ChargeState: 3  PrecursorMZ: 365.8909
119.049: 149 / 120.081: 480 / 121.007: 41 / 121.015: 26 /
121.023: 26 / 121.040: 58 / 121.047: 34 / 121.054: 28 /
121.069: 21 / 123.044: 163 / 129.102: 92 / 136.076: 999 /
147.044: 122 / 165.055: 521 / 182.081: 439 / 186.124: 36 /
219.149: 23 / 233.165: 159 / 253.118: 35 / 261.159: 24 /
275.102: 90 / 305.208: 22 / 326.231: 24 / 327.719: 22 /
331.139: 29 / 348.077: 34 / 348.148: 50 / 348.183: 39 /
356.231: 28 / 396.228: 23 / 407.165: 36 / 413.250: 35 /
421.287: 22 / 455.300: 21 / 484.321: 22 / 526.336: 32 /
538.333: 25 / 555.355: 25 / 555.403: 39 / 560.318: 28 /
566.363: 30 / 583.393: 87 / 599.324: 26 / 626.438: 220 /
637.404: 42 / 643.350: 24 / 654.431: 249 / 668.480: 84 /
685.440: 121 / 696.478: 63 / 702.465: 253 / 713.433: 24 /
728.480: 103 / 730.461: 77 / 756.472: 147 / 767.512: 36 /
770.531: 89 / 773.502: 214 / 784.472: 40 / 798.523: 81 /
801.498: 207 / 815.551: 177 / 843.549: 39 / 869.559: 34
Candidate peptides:
  KLKNVFLAY - 0.99
Molecular formula: C54H86N12O12 | Theoretical neutral mass: 1094.6488 Da | Matched intensity: 41% | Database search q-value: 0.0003 | Protein: Galactosylgalactosylxylosylprotein 3-beta-glucuronosyltransferase 3 (B3GAT3, O94766) | Precursor neutral mass: 1094.651 Da
Interpreted peaks: immonium F = 120.081, immonium Y = 136.076, y1 = 182.081, y2 = 253.118, LKN internal = 356.231, LKNV internal = 455.300, b4 = 484.321, b5-NH3 = 566.363, b5 = 583.393, a6 = 702.465, b6-NH3 = 713.433, b6 = 730.461, a7 = 815.551, b7 = 843.549

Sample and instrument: The sample comes from Homo sapiens. Sample details: material: primary tumor tissue (colon); clinical group: colorectal adenocarcinoma; extract: HLA class I peptides (W6/32 immunoprecipitation). No protease step here; the peptides were measured undigested. The data come from Orbitrap Ascend.